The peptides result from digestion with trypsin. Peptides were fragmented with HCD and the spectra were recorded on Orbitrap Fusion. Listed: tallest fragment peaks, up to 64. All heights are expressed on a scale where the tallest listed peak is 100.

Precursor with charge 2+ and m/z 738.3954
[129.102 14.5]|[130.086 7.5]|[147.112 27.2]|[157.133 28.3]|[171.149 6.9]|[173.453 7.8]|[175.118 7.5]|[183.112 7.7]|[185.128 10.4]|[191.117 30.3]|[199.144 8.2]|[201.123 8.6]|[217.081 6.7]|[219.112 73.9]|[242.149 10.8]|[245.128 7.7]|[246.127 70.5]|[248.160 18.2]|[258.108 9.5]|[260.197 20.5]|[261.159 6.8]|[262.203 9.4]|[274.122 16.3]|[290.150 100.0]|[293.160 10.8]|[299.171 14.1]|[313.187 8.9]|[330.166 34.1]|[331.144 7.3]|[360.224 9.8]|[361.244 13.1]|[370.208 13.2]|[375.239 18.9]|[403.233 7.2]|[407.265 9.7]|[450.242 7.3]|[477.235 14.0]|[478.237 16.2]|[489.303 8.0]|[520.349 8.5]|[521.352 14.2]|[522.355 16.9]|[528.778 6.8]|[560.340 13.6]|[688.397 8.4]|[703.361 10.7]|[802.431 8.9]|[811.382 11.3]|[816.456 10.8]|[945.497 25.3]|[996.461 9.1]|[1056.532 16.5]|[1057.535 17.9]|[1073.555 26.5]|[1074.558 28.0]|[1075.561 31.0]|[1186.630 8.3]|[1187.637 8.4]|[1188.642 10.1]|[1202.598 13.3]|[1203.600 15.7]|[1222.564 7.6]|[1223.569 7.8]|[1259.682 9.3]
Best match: FAAIQEQQAQLTK
Reliability: almost certain, 99%
Alternatives: none close
Modifications: none; Error: -1.2 ppm; Explained intensity: 51%; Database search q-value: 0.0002; Neutral mass: 1474.776 Da; Residues whose order the peaks leave open: F1-A2
Explained peaks: 147.112 y1, 248.160 y2, 361.244 y3, 489.303 y4, 560.340 y5, 688.397 y6, 816.456 y7, 945.497 y8, 1073.555 y9, 1186.630 y10, 219.112 b2, 290.150 b3, 403.233 b4, 129.102 y1-18, 130.086 y1-17, 1056.532 y9-17, 191.117 a2, 375.239 a4, 313.187 internal AIQ, 1057.535 y9-17 isotope, 1074.558 y9 isotope, 1075.561 y9 2nd isotope, 1187.637 y10 isotope, 1188.642 y10 2nd isotope